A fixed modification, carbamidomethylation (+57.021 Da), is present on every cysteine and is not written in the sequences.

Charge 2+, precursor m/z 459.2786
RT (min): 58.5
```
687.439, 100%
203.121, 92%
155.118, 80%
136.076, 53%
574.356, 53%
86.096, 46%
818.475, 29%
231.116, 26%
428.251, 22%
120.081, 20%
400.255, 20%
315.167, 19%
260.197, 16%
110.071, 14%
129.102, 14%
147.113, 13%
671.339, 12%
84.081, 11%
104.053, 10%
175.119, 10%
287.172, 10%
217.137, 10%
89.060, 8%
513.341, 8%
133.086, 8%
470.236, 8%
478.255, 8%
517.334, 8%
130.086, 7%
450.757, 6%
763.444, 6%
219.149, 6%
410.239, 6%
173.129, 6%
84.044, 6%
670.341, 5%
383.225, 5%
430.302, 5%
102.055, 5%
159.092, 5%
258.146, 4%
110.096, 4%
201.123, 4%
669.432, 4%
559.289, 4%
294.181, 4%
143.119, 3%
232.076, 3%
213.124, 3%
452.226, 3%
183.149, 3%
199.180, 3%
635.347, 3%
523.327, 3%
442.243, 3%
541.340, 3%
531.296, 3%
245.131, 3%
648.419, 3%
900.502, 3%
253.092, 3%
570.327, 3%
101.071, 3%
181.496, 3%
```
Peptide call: VMLGSGLIK (near certain)
Error: +1.2 ppm
Backbone bonds with an ion: 7 of 8
Organism: Toxoplasma gondii
Precursor neutral mass: 916.543 Da
Order not shown by the fragments: G6-L7
Marked peaks: 84.081 [imm(K-NH3)], 86.096 [imm(L/I)], 104.053 [imm(M)], 129.102 [y1-H2O], 130.086 [y1-NH3], 147.113 [y1], 203.121 [a2], 217.137 [int ML-CO], 231.116 [b2], 245.131 [int ML], 258.146 [int LGS], 260.197 [y2], 315.167 [int LGSG], 430.302 [y4], 517.334 [y5], 574.356 [y6], 669.432 [y7-H2O], 687.439 [y7], 818.475 [y8]

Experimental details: The sample was prepared from Toxoplasma gondii ME49. The sample: strain: ME49; extract: in-gel tryptic digest. Protein cleavage by trypsin. Spectra from Orbitrap Eclipse.